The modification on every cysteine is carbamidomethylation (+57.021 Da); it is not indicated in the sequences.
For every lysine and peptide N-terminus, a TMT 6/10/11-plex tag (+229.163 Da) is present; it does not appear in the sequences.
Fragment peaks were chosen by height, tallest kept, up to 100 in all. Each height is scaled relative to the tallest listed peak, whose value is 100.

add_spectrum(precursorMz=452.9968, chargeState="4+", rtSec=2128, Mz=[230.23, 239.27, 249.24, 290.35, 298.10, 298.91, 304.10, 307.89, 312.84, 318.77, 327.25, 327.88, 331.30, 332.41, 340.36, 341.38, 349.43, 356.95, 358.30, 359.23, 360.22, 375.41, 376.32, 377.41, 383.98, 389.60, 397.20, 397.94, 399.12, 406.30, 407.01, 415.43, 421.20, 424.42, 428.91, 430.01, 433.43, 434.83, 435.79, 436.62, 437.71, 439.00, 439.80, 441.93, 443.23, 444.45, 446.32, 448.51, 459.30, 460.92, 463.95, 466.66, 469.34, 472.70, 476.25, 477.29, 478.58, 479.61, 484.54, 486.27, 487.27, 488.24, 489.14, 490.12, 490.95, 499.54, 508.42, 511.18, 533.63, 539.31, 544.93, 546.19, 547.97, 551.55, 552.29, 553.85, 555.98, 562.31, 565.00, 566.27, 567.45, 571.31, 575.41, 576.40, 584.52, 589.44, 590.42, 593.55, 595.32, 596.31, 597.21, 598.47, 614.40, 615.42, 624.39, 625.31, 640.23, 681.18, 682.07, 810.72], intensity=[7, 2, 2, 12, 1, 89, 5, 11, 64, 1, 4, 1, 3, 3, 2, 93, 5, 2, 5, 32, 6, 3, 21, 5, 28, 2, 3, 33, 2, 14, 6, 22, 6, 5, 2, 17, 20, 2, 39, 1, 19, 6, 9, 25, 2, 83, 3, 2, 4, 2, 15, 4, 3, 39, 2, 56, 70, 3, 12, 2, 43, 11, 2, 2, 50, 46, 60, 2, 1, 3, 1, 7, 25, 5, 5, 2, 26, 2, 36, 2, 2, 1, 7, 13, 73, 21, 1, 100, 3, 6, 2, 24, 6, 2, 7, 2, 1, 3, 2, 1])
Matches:
1) EQHGIADNTHTK [99%]
Modifications: only the fixed ones
Molecular formula: C71[13C]8H127N21[15N]2O25
Backbone bonds with an ion: 11 of 11
Organism: Paratrimastix pyriformis
Neutral mass: 1807.958 Da
Residues the ladder does not order: none
Fragment matches: 593.55: y(9)^2 | 341.38: b(4)^2 | 312.84: b(3)^2 | 508.42: y(7)^2 | 477.29: y(2) | 490.95: b(7)^2 | 487.27: b(2) | 472.70: y(6)^2 | 565.00: y(8)^2 | 397.94: b(5)^2 | 359.23: b(1) | 555.98: y(8)-H2O^2 | 547.97: b(8)^2 | 441.93: y(10)^3 | 598.47: b(9)^2 | 415.43: y(5)^2 | 589.44: b(9)-H2O^2 | 376.32: y(1) | 433.43: b(6)^2 | 463.95: y(6)-H2O^2 | 484.54: y(11)^3 | 307.89: y(3)^2 | 488.24: b(2) isotope | 624.39: b(3) | 614.40: y(3) | 360.22: b(1) isotope | 377.41: y(1) isotope | 331.30: a(1) | 615.42: y(3) isotope | 625.31: b(3) isotope

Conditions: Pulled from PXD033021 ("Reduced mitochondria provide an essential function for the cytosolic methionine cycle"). Derived from Paratrimastix pyriformis. Sample conditions: material: cells; tmt channels: differential centrifugation subcellular fractions (LOPIT). The protease used was trypsin. The spectra come from Orbitrap Fusion, and fragmentation was by CID. Fragments were measured at unit resolution, so match them within 0.5 m/z.